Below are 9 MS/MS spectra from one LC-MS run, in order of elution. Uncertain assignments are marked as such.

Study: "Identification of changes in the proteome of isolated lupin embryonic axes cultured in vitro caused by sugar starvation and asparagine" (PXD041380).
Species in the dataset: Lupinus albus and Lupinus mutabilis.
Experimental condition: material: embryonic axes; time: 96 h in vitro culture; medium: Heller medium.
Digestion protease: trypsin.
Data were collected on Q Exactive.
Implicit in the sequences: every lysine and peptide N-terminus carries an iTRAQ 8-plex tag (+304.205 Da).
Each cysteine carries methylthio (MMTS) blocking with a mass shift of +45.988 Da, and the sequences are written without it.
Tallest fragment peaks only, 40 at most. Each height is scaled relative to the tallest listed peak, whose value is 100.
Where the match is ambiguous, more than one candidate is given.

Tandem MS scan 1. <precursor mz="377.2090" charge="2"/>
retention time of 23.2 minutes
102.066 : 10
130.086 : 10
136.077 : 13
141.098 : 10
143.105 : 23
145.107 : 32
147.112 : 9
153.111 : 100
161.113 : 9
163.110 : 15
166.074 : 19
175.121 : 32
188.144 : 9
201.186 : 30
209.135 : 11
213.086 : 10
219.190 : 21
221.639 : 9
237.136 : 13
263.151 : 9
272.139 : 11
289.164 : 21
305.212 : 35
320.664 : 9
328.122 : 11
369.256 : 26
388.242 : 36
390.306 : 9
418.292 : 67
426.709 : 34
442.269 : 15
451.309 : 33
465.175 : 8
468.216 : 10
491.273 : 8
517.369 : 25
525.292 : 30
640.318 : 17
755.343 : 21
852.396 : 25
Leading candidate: not identified

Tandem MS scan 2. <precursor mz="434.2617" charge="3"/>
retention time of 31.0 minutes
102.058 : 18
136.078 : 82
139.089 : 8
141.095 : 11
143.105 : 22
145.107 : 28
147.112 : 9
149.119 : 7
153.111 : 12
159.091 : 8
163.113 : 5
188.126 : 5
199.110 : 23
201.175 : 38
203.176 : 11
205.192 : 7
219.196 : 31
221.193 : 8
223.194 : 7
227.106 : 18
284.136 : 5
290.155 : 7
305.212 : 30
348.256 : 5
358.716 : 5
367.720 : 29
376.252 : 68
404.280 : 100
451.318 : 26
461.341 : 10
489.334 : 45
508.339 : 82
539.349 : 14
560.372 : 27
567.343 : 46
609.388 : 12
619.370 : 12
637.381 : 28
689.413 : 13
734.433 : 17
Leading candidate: no reliable match

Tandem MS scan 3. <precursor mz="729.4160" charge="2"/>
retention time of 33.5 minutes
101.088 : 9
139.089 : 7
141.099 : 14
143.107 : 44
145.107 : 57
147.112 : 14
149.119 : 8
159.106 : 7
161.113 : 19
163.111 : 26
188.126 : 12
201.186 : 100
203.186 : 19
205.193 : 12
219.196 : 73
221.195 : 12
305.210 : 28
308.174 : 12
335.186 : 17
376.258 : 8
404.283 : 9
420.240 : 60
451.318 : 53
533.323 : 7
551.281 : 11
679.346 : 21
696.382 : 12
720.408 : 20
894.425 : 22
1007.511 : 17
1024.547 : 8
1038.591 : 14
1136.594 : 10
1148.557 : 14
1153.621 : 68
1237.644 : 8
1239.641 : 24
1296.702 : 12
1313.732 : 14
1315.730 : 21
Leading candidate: DMQTNIK
P(correct): 0.55
Fragment annotation: 420.24 (b(1)) | 451.32 (y(1)) | 551.28 (b(2)) | 679.35 (b(3)) | 720.41 (parent-H2O^2) | 894.43 (b(5)) | 1007.51 (b(6)) | 1038.59 (y(6))

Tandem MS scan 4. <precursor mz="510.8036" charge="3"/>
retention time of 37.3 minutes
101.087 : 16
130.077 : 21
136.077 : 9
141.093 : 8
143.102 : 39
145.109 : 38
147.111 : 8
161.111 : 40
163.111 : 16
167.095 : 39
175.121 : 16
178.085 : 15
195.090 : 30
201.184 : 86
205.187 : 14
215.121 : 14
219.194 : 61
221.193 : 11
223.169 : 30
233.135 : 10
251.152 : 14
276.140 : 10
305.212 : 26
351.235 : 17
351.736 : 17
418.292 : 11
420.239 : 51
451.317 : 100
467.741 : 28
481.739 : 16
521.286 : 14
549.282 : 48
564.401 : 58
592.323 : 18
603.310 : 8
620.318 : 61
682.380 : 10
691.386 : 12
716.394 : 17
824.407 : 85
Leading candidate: not identified

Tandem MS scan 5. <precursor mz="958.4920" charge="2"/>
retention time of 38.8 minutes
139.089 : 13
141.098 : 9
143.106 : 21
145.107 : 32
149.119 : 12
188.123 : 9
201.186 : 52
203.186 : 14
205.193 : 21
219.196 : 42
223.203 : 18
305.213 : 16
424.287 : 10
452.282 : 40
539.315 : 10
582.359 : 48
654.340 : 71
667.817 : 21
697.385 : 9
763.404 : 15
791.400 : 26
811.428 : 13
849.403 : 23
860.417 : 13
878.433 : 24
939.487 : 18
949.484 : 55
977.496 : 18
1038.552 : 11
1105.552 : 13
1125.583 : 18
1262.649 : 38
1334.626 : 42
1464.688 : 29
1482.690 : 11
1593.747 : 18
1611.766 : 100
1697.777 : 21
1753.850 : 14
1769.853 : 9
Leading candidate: FSDPSSLQLM[Oxidation]EVSR
P(correct): 0.45
Fragment annotation: 305.21 (whole tag) | 424.29 (a(1)) | 452.28 (b(1)) | 539.32 (b(2)) | 654.34 (b(3)) | 860.42 (y(7)-H2O) | 878.43 (y(7)) | 949.48 (parent-H2O^2) | 1038.55 (b(7)) | 1262.65 (y(11)) | 1464.69 (y(13))

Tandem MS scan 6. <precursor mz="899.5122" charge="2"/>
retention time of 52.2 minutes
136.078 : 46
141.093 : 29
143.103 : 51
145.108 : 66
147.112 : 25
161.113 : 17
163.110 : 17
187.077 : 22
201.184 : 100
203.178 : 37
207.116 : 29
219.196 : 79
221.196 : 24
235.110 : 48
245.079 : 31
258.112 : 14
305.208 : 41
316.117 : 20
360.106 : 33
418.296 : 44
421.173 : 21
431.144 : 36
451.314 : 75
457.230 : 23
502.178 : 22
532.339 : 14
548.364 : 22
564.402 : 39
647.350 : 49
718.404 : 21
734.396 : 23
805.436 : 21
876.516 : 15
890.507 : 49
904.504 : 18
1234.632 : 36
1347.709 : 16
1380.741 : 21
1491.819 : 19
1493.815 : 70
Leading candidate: LNDASVQSDIK
P(correct): 0.95
PTMs: only the fixed ones
Precursor mass error: +0.3 ppm
Cleavages seen: 7 of 10
Fragment annotation: 418.30 (b(1)) | 451.31 (y(1)) | 532.34 (b(2)) | 564.40 (y(2)) | 718.40 (b(4)) | 805.44 (b(5)) | 876.52 (y(5)-H2O) | 890.51 (parent-H2O^2) | 904.50 (b(6)) | 1234.63 (b(9)) | 1347.71 (b(10)) | 1380.74 (y(10))

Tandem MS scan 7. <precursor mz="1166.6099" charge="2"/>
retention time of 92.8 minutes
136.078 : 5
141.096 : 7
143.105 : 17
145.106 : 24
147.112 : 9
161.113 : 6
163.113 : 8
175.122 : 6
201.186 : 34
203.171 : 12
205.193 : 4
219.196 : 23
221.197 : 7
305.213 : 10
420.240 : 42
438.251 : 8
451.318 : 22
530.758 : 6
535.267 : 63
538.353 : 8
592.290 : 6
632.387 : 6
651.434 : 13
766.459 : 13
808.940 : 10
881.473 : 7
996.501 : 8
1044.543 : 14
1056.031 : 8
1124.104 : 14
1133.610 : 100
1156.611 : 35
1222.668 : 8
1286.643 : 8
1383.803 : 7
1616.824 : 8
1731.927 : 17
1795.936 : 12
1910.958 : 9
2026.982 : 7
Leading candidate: no confident match

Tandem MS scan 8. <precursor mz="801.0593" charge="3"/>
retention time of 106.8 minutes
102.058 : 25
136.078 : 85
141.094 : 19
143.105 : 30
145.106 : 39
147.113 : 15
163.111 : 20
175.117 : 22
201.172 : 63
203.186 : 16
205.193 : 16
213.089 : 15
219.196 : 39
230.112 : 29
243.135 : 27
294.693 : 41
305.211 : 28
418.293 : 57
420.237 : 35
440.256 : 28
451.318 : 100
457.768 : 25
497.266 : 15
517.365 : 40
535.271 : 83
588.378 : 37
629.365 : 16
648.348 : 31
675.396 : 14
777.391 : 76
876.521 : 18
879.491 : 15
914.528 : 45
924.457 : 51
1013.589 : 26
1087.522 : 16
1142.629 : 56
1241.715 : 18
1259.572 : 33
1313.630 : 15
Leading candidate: unidentified

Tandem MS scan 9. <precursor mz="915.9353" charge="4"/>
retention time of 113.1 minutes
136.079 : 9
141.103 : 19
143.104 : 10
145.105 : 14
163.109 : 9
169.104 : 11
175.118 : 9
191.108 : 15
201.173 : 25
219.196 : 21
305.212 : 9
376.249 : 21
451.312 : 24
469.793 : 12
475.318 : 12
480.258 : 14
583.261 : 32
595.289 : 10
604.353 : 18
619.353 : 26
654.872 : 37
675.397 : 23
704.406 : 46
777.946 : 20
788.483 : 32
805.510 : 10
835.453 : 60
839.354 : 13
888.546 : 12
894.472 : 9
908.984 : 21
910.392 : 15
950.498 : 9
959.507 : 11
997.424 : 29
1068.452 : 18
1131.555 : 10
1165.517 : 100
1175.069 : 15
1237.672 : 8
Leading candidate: SKNPSDAVFDFTNDDSFPASAEDDASFR
P(correct): 0.99
PTMs: only the fixed ones
Precursor mass error: +0.2 ppm
Cleavages seen: 18 of 27
Fragment annotation: 175.12 (y(1)) | 305.21 (whole tag) | 469.79 (b(3)^2) | 480.26 (y(4)) | 583.26 (y(11)^2) | 595.29 (y(5)) | 619.35 (b(6)^2) | 654.87 (b(7)^2) | 704.41 (b(8)^2) | 777.95 (b(9)^2) | 835.45 (b(10)^2) | 839.35 (y(7)) | 908.98 (b(11)^2) | 910.39 (y(8)) | 950.50 (b(12)-H2O^2) | 959.51 (b(12)^2) | 997.42 (y(9)) | 1068.45 (y(10)) | 1131.56 (b(15)^2) | 1165.52 (y(11)) | 1175.07 (b(16)^2)